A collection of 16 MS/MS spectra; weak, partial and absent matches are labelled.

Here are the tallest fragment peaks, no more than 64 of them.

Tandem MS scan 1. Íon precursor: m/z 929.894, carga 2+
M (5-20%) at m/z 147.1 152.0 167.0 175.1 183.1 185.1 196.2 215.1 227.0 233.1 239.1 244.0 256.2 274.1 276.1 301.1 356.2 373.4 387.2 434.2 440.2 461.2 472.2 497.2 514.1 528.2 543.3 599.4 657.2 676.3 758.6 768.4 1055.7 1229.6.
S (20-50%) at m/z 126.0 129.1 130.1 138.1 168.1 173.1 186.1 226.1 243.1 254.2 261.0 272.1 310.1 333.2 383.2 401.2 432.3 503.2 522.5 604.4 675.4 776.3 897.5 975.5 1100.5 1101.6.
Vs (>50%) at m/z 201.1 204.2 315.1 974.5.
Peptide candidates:
1. EAAEMEGS[+79.9663]PTTATAVEGK: 0.98
Monoisotopic mass: 1857.7703 Da
Organism: Mus musculus
Precursor neutral mass: 1857.773 Da
Fragment ions: 201.1 is b2 | 204.2 is y2 | 315.1 is y3-H2O | 974.5 is y10 | 173.1 is a2 | 383.2 is b4-H2O | 333.2 is y3 | 272.1 is b3 | 1100.5 is y12-H3PO4 | 432.3 is y4 | 129.1 is y1-H2O | 401.2 is b4 | 604.4 is y6 | 503.2 is y5 | 975.5 is y10+i | 254.2 is b3-H2O | 675.4 is y7 | 1101.6 is y12-H3PO4+i | 776.3 is y8 | 186.1 is y2-H2O | 522.5 is y11-H3PO4(2+) | 147.1 is y1 | 183.1 is b2-H2O | 1229.6 is y13-H3PO4 | 676.3 is y7+i

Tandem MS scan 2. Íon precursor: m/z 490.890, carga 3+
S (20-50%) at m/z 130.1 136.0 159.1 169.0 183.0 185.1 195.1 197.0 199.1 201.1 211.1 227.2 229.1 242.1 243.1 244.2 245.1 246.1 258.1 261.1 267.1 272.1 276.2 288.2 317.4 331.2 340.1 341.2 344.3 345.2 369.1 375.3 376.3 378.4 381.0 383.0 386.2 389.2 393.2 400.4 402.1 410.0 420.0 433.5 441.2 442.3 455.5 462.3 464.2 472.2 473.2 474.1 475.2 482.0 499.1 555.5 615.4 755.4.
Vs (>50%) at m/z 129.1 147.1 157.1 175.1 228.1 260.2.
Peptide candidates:
1. SSAIQMGT[+79.9663]PELEK: 0.99
Monoisotopic mass: 1469.6473 Da
Organism: Mus musculus
Precursor neutral mass: 1469.648 Da
Fragment ions: 147.1 is y1 | 129.1 is y1-H2O | 175.1 is b2 | 615.4 is y5 | 246.1 is b3 | 276.2 is y2 | 195.1 is y3(2+) | 341.2 is b4-H2O | 258.1 is y2-H2O | 331.2 is a4 | 389.2 is y3

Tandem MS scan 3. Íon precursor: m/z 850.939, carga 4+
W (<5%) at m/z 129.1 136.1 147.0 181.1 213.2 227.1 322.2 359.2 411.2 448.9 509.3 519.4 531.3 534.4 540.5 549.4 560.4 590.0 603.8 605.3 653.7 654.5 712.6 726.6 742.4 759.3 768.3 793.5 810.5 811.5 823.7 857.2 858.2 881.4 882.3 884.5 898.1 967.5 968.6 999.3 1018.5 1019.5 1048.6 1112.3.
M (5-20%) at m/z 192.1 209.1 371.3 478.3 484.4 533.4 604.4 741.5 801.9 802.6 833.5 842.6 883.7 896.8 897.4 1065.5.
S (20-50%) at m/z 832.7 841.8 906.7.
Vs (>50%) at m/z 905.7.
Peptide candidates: no confident match
Precursor neutral mass: 3399.727 Da

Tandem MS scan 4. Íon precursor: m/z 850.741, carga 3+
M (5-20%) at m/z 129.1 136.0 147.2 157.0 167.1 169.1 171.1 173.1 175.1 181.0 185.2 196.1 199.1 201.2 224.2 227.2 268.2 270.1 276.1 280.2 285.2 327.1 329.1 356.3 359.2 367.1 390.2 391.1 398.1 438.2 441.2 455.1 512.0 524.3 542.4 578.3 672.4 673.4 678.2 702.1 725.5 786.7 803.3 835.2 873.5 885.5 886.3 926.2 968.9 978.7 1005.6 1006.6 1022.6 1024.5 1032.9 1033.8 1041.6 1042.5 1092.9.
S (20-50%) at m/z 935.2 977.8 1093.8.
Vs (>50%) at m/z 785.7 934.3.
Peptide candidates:
1. TS[+79.9663]PCQSPTVPEYSAPSLPIRPSR: 0.90
2. T[+79.9663]SPCQSPTVPEYSAPSLPIRPSR: 0.10
The fragments leave the site open.
Monoisotopic mass: 2549.1985 Da
Organism: Mus musculus
Precursor neutral mass: 2549.201 Da
Fragment ions under the best match: 785.7 is y14(2+) | 934.3 is y17(2+) | 977.8 is y18(2+) | 1093.8 is y10 | 672.4 is y12(2+) | 175.1 is y1 | 835.2 is y15(2+) | 1005.6 is y9-NH3 | 1041.6 is y19(2+) | 512.0 is y9(2+) | 885.5 is y16(2+) | 524.3 is y14(3+) | 725.5 is y6 | 268.2 is b3-H3PO4 | 1022.6 is y9 | 136.0 is immonium Y | 171.1 is b2-H3PO4 | 359.2 is y3 | 1006.6 is y9-NH3+i

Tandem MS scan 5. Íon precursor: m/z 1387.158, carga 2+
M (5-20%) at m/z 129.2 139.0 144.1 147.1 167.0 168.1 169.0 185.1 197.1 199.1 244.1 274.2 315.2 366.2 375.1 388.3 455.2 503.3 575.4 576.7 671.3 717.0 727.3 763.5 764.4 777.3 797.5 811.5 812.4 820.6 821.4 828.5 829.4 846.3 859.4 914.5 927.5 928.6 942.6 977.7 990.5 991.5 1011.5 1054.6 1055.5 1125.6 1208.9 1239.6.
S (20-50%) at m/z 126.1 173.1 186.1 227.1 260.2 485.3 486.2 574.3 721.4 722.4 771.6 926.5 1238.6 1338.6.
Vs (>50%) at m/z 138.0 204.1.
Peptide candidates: no peptide assigned
Precursor neutral mass: 2772.301 Da

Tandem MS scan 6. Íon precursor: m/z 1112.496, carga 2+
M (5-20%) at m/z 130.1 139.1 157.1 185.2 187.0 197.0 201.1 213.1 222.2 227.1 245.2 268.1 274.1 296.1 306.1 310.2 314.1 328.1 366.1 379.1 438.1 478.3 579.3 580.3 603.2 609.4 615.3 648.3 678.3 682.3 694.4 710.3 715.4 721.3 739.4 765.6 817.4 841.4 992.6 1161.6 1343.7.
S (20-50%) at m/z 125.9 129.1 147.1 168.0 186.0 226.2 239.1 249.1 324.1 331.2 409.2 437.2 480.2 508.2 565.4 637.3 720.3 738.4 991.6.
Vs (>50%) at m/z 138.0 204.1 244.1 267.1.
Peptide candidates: unassigned
Precursor neutral mass: 2222.977 Da

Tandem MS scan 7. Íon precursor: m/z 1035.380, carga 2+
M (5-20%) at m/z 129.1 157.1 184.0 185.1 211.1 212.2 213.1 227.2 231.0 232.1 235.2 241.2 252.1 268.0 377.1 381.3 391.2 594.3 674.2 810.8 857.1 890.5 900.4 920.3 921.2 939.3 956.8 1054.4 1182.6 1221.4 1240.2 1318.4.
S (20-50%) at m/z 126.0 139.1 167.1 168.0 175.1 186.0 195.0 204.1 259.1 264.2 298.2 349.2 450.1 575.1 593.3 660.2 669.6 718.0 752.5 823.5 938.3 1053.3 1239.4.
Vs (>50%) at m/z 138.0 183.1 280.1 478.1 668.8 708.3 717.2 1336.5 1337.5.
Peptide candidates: no peptide assigned
Precursor neutral mass: 2068.745 Da

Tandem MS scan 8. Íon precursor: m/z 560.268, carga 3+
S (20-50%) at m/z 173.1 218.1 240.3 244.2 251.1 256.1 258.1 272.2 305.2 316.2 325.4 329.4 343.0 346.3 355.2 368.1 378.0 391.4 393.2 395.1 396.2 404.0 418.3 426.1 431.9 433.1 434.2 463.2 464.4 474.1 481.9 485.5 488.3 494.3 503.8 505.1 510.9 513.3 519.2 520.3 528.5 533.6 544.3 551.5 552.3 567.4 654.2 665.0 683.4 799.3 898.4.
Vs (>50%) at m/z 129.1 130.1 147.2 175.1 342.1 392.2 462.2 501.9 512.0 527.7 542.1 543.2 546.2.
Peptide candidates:
1. RT[+79.9663]STQENVHLSQAK: 0.40
2. RTS[+79.9663]TQENVHLSQAK: 0.30
3. RTST[+79.9663]QENVHLSQAK: 0.30
The fragments leave the site open.
Organism: Mus musculus
Precursor neutral mass: 1677.782 Da
Fragment ions under the best match: 147.2 is y1 | 129.1 is a1 or y1-H2O | 527.7 is parent-H3PO4(3+) | 546.2 is y5 | 392.2 is y7(2+) or b6(2+) | 433.1 is y4 | 683.4 is y6 | 218.1 is y2 | 346.3 is y3 | 513.3 is y9(2+) | 654.2 is b5 | 567.4 is b9(2+) | 898.4 is b8-H3PO4

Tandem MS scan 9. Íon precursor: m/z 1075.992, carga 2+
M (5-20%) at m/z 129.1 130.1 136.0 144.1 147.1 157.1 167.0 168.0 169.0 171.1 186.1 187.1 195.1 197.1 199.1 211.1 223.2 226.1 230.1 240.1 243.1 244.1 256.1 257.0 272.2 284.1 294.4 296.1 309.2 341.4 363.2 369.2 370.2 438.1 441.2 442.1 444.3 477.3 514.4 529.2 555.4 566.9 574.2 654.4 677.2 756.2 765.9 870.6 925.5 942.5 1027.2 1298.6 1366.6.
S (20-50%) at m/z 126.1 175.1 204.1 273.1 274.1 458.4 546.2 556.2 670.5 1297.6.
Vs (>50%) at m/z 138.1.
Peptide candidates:
1. SVSYHLS[+79.9663]PEENSAPDALVR: 0.55
2. SVS[+79.9663]YHLSPEENSAPDALVR: 0.25
3. S[+79.9663]VSYHLSPEENSAPDALVR: 0.15
The fragments leave the site open.
Organism: Mus musculus
Precursor neutral mass: 2149.969 Da
Fragment ions under the best match: 458.4 is y4 | 1297.6 is y12 | 175.1 is y1 | 546.2 is a5 | 274.1 is b3 or y2 | 670.5 is y6 | 187.1 is b2 | 574.2 is b5 | 1366.6 is y13-H3PO4 | 136.0 is immonium Y | 1298.6 is y12+i | 942.5 is y9 | 370.2 is y3-NH3 | 256.1 is b3-H2O or y2-H2O | 1027.2 is parent-H3PO4(2+) | 756.2 is b7-H3PO4 | 369.2 is y3-H2O | 555.4 is y5-H2O | 925.5 is y9-NH3 | 157.1 is y1-H2O

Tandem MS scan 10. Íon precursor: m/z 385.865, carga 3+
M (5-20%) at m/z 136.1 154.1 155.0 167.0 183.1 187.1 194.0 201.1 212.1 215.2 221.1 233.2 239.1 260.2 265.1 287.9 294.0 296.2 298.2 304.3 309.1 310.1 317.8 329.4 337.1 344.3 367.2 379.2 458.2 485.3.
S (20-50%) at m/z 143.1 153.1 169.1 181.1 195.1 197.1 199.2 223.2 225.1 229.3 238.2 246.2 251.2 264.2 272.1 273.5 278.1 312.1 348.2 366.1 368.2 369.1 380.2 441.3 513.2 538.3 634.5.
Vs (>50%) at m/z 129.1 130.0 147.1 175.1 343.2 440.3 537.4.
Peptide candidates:
1. AAPTT[+79.9663]PPPPVK: 0.50
2. AAPT[+79.9663]TPPPPVK: 0.50
The fragments leave the site open.
Organism: Mus musculus
Precursor neutral mass: 1154.573 Da
Fragment ions under the best match: 147.1 is y1 | 440.3 is y4 | 129.1 is y1-H2O | 343.2 is y3 | 537.4 is y5 | 143.1 is b2 | 246.2 is y2 | 441.3 is y4+i | 380.2 is parent-H2O(3+) | 538.3 is y5+i | 634.5 is y6 | 317.8 is y6(2+)

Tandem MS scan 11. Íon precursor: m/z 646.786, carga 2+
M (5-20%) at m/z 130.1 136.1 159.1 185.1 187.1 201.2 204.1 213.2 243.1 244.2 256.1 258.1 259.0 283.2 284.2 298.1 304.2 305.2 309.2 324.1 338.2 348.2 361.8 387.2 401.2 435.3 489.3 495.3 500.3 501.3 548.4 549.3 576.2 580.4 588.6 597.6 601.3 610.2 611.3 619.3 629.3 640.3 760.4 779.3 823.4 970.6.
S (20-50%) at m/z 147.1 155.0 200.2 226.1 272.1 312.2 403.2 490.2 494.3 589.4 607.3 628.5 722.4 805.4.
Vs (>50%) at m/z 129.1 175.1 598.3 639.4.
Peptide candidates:
1. GAAATTT[+79.9663]PTEHR: 0.90
Monoisotopic mass: 1291.5558 Da
Organism: Mus musculus
Precursor neutral mass: 1291.557 Da
Fragment ions: 639.4 is y5 | 175.1 is y1 | 129.1 is b2 | 200.2 is b3 | 312.2 is y2 | 722.4 is y6-H3PO4 | 823.4 is y7-H3PO4 | 243.1 is a4 | 640.3 is y5+i

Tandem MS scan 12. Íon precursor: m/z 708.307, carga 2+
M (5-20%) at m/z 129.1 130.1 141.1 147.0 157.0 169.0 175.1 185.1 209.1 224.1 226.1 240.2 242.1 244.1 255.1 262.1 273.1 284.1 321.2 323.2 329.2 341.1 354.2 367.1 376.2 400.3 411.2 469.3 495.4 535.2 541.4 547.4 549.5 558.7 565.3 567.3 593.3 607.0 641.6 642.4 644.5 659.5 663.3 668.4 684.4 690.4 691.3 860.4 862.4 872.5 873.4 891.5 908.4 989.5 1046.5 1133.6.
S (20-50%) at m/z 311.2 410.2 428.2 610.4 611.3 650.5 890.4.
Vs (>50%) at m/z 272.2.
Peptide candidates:
1. SPGSVSTHHSS[+79.9663]PR: 0.95
Monoisotopic mass: 1414.5991 Da
Organism: Mus musculus
Precursor neutral mass: 1414.599 Da
Fragment ions: 272.2 is y2 | 410.2 is b5-H2O | 890.4 is b9 or y8-H3PO4 | 311.2 is b4-H2O | 428.2 is b5 or y4-H3PO4 | 157.0 is a2 | 185.1 is b2 | 242.1 is b3 | 224.1 is b3-H2O | 175.1 is y1 | 329.2 is b4 | 659.5 is parent-H3PO4(2+) | 872.5 is b9-H2O | 565.3 is y5-H3PO4 | 341.1 is y3-H3PO4 | 989.5 is y9-H3PO4 | 400.3 is a5 | 862.4 is a9 | 1133.6 is y11-H3PO4 | 411.2 is b5-H2O+i | 1046.5 is b11-H3PO4 | 663.3 is y5 | 255.1 is y2-NH3

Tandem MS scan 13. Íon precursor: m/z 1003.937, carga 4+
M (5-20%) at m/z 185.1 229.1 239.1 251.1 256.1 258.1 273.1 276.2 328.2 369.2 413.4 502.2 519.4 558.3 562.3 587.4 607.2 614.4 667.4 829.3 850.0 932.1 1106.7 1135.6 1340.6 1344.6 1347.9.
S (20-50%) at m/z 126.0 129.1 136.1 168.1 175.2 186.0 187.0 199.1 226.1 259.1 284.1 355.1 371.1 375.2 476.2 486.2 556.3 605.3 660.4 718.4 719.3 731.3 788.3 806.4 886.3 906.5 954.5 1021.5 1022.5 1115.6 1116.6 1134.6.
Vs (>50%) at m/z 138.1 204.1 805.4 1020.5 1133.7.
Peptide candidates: not identified
Precursor neutral mass: 4011.719 Da

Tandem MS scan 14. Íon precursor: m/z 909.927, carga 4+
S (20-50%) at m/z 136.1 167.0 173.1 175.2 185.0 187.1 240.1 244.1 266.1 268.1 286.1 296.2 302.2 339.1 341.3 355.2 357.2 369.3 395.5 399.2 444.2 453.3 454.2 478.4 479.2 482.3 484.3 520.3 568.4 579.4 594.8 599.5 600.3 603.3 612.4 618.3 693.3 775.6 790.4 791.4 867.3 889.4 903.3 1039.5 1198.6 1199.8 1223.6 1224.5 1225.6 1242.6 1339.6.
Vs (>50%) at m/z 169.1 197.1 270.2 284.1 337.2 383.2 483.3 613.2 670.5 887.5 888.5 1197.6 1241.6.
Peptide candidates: no reliable match
Precursor neutral mass: 3635.679 Da

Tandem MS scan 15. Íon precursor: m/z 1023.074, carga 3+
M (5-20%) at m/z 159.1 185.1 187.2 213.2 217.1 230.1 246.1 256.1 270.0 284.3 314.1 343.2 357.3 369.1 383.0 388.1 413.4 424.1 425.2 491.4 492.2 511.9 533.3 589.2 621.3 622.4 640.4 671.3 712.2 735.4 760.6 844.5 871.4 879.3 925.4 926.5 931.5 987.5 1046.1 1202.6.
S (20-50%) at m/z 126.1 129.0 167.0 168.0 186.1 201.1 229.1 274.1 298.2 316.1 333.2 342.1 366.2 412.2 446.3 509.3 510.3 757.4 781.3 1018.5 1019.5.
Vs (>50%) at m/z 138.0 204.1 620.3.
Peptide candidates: unidentified
Precursor neutral mass: 3066.200 Da

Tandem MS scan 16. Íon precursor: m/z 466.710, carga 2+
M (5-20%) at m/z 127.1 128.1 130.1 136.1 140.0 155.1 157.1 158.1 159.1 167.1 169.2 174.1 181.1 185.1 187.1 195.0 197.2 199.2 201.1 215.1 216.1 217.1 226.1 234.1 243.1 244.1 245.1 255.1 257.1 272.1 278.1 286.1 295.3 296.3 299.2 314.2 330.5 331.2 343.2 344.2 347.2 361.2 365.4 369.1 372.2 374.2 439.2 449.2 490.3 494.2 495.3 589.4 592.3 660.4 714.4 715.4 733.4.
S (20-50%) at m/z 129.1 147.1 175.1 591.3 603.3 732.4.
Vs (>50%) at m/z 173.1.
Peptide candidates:
1. SSS[+79.9663]PFLSK: 0.95
Monoisotopic mass: 931.4052 Da
Organism: Mus musculus
Precursor neutral mass: 931.405 Da
Fragment ions: 175.1 is b2 | 147.1 is y1 or a2 | 129.1 is y1-H2O | 591.3 is y5 | 234.1 is y2 | 296.3 is y5(2+) | 347.2 is y3 | 314.2 is a3 | 494.2 is y4 | 592.3 is y5+i | 157.1 is b2-H2O | 439.2 is b4 | 244.1 is b3-H3PO4 | 660.4 is y6-H3PO4 | 217.1 is y2-NH3

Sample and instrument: The sample was prepared from Mus musculus. Instrument for these spectra: Orbitrap Fusion Lumos. Fragment m/z values are accurate only to about 0.5.